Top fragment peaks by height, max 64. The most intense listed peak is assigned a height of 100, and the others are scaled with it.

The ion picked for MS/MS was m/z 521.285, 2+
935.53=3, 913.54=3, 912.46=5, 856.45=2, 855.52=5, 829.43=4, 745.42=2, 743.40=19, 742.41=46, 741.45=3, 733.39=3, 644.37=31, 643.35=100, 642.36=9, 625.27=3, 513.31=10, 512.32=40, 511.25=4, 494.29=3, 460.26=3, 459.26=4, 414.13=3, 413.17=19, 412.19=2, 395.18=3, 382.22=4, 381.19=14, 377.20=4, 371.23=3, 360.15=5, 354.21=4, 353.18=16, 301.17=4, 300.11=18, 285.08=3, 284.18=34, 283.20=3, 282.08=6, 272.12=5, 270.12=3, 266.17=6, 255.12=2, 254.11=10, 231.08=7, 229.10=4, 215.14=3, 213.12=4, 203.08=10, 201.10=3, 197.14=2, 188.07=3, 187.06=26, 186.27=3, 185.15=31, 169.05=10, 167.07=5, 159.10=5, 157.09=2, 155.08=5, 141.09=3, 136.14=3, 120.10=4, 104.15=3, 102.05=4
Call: EGLVMVEVR[+10.0083] (99%)
Modified residues: a heavy SILAC label on R9
Theoretical neutral mass: 1040.5564 Da
Explained intensity: 69%
Bond coverage: 7 of 8
From protein: Staphylococcal nuclease domain-containing protein 1 (SND1, Q7KZF4)
Organism: Homo sapiens
Measured neutral mass: 1040.555 Da
Residues the ladder does not order: M5-V6
Annotated peaks:
ion	m/z
a1	102.05
imm. M	104.15
a2	159.10
y1-H2O	167.07
b2-H2O	169.05
y1	185.15
b2	187.06
y2-H2O	266.17
a3	272.12
b3-H2O	282.08
y2	284.18
b3	300.11
a4	371.23
b4-H2O	381.19
b4-H2O M+1	382.22
y3-H2O	395.18
y3	413.17
y3 M+1	414.13
y4-H2O	494.29
y5-H2O	625.27
y5	643.35
y5 M+1	644.37
y6	742.41
y6 M+1	743.40
a8	829.43
y7	855.52
y7 M+1	856.45
y8	912.46
y8 M+1	913.54

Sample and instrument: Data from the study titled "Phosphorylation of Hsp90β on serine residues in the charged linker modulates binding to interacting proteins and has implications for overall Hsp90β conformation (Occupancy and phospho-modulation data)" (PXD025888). Sample species: Homo sapiens. Acquired on Orbitrap Fusion. The fragment scans are low resolution (about ±0.5 m/z).